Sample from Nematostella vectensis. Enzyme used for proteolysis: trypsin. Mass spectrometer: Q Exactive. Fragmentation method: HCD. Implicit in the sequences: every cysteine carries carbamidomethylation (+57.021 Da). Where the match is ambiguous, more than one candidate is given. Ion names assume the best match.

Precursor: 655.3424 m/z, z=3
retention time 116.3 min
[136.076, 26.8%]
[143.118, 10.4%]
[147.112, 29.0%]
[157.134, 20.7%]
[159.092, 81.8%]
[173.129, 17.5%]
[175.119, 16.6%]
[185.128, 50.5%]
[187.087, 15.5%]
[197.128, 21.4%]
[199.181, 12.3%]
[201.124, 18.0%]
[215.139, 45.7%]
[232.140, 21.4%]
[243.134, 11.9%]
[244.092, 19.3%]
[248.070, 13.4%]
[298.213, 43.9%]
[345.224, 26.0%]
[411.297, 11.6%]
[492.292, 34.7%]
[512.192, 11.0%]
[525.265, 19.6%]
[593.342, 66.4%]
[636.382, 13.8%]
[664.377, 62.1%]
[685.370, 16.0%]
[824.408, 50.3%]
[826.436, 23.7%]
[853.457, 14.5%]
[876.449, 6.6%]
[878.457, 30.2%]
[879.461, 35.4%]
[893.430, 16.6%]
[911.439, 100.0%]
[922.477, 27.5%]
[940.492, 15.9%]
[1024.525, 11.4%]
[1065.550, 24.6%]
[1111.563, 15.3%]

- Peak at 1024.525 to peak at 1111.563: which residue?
  The spacing of 87.038 matches serine (S), whose residue mass is 87.032.

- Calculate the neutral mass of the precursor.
  1963.005 Da, the result of (m/z minus 1.00728) times 3.

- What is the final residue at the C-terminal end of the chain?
  R (arginine).

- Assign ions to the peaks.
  {"a2": 157.134, "SI-CO internal": 173.129, "y1": 175.119, "b2": 185.128, "SI internal": 201.124, "y2": 232.140, "SC internal": 248.070, "b3": 298.213, "y3": 345.224, "b4": 411.297, "y4": 492.292, "y5": 593.342, "y6": 664.377, "b7": 685.370, "y7": 824.408, "b9": 853.457, "y8-H2O": 893.430, "y8": 911.439, "b10-H2O": 922.477, "b10": 940.492, "y9": 1024.525, "y10": 1111.563}

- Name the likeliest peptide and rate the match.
    IALIGCGPASISCATFLGR (firm)